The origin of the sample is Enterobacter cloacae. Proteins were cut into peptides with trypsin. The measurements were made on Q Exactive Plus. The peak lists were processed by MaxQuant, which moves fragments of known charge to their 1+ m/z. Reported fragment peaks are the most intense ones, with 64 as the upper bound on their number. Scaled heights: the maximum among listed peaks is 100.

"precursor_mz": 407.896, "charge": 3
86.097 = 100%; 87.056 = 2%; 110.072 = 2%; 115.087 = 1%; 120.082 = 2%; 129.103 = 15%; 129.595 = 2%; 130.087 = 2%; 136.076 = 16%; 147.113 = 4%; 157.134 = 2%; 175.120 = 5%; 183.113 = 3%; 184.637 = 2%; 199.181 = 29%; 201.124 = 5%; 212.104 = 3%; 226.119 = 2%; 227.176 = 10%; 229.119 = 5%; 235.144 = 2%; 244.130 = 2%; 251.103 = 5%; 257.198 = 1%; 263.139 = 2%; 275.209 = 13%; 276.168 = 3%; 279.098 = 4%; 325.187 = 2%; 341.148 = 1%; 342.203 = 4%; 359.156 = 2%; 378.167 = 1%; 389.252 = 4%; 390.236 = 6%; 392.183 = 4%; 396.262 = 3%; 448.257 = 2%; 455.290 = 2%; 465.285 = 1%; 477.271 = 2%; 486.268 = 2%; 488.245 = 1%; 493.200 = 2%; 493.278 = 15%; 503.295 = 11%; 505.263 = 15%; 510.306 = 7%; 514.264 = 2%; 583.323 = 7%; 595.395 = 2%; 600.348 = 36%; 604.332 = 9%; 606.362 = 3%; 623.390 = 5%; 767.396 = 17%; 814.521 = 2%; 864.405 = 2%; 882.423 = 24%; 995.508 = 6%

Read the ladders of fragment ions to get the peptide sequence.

At charge 3+, a precursor m/z of 407.896 gives a neutral mass of 1220.666 Da.

y ladder as read from the C-terminus, with water plus a proton (19.018) as the base:
y1 147.113: +128.095 = K
y2 275.209: +128.096 = K
y3 390.236: +115.027 = D
y4 505.263: +115.027 = D
y5 604.332: +99.069 = V
y6 767.396: +163.064 = Y
y7 882.423: +115.027 = D
y8 995.508: +113.085 = L/I
Difference between MH+ and the last y ion: 226.17 = possibly L/I + L/I

The b ions, taken from the N-terminus, build up from a proton (1.007):
b2 227.176: +226.169 = possibly L/I + L/I
b4 455.290: +228.114 = tentatively D + L/I, or E + V, order unknown

Combined: {226.169}LDYVDDKK. These steps give only the mass of each gap. L is written for L/I.

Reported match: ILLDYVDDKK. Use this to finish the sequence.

IL accounts for the 226.169 gap (calc. 226.168).
The whole peptide comes to 1220.665 Da, against 1220.666 measured.

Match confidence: high
Fragment annotation: 86.097 (immonium L/I); 129.103 (y1-H2O); 129.595 (y2-NH3^2); 130.087 (y1-NH3); 136.076 (immonium Y); 147.113 (y1); 199.181 (a2); 201.124 (int LD-CO); 227.176 (b2); 229.119 (int LD); 235.144 (int YV-CO); 244.130 (y4-H2O^2); 251.103 (int DY-CO); 257.198 (y2-H2O); 263.139 (int YV); 275.209 (y2); 279.098 (int DY); 342.203 (int LLD); 359.156 (int DDK); 378.167 (int DYV); 390.236 (y3); 392.183 (int LDY); 455.290 (b4); 505.263 (y4); 604.332 (y5); 767.396 (y6); 864.405 (y7-H2O); 882.423 (y7); 995.508 (y8)